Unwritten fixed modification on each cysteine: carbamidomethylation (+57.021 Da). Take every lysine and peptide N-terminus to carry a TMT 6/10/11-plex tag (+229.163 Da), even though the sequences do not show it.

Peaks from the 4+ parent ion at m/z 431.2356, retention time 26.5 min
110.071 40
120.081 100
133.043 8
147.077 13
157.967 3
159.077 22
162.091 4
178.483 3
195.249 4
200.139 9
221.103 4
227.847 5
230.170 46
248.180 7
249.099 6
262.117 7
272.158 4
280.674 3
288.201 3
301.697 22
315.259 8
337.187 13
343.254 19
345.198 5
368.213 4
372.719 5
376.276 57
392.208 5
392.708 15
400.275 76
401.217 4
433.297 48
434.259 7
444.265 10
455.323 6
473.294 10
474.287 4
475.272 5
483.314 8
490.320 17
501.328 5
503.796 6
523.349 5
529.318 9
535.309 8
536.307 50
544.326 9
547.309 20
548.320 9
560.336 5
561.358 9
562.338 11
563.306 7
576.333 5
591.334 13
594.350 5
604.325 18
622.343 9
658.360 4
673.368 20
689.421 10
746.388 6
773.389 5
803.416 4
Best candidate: LGM[Oxidation]FNIQHCK
Probability: 0.99
Mods: oxidation on M3
Formula: C70[13C]8H126N18[15N]2O19S2
Monoisotopic mass: 1720.9159 Da
Precursor error: -1.5 ppm
Matched intensity: 54%
Bond coverage: 7 of 9
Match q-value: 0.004
Protein: Alpha-1-antitrypsin (SERPINA1, P01009)
Residues: 248-257
Observed mass: 1720.913 Da
Order not fixed by the main ion series: F4-I6
Fragment ions:
mz,ion
376.276,y1 +K
536.307,y2 +C
673.368,y3 +H
337.187,y3++
401.217,y4++ +Q
343.254,b1 +L
400.275,b2 +G
547.309,b3 +M[Oxidation]
483.314,b3-CH4SO
315.259,a1
262.117,internal FN
110.071,immonium H
120.081,immonium F
133.043,immonium C(cam)
230.170,whole tag

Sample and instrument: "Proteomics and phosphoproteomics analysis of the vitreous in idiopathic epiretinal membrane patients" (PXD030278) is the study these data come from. The sample is from Homo sapiens. Recorded for this sample: material: vitreous humor. Cleaved with trypsin. Instrument used: Orbitrap Exploris 480. Fragmentation used: HCD.